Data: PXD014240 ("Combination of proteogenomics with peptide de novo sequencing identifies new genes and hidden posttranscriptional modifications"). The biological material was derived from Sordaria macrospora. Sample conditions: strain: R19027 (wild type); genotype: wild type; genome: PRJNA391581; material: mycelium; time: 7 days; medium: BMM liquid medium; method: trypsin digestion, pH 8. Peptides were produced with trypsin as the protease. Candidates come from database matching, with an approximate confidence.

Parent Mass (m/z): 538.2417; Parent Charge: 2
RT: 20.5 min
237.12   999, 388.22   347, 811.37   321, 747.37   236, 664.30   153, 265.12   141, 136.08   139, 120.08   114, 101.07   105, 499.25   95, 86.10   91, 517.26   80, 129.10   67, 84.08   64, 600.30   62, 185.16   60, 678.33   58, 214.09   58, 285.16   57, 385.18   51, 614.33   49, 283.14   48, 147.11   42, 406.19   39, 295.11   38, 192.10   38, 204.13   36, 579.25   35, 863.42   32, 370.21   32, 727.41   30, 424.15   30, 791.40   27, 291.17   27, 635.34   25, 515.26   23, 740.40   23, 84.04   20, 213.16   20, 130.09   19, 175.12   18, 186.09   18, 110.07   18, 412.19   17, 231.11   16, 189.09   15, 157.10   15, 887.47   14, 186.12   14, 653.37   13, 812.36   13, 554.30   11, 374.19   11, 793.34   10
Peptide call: TYFM[+15.9949]EPSGK
P(correct): 0.99
Modifications: oxidation on M4; Elemental formula: C48H70N10O16S; Calculated monoisotopic mass: 1074.4692 Da; Error: -0.3 ppm; Share of listed intensity explained: 76%; Cleavages seen: 7 of 8; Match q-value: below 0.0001; Species: Sordaria macrospora; Order taken from the database: T1-Y2
Peak labels: 84.04 -> E-H2O immonium | 84.08 -> K-NH3 immonium | 120.08 -> F immonium | 129.10 -> y1-H2O | 130.09 -> y1-NH3 | 136.08 -> Y immonium | 147.11 -> y1 | 186.12 -> y2-H2O | 204.13 -> y2 | 237.12 -> a2 | 265.12 -> b2 | 291.17 -> y3 | 295.11 -> int(FM[+15.9949]) | 370.21 -> y4-H2O | 374.19 -> y7-CH4SO(2+) | 388.22 -> y4 | 406.19 -> y7(2+) | 412.19 -> b3 | 424.15 -> int(FM[+15.9949]E) | 499.25 -> y5-H2O | 517.26 -> y5 | 600.30 -> y6-CH4SO | 664.30 -> y6 | 747.37 -> y7-CH4SO | 811.37 -> y7
Probably mixed in: STFSVEHIR/2 at m/z 538.28, with 175.12 -> y1 | 189.09 -> b2 | 554.30 -> y4 | 653.37 -> y5 | 740.40 -> y6 | 887.47 -> y7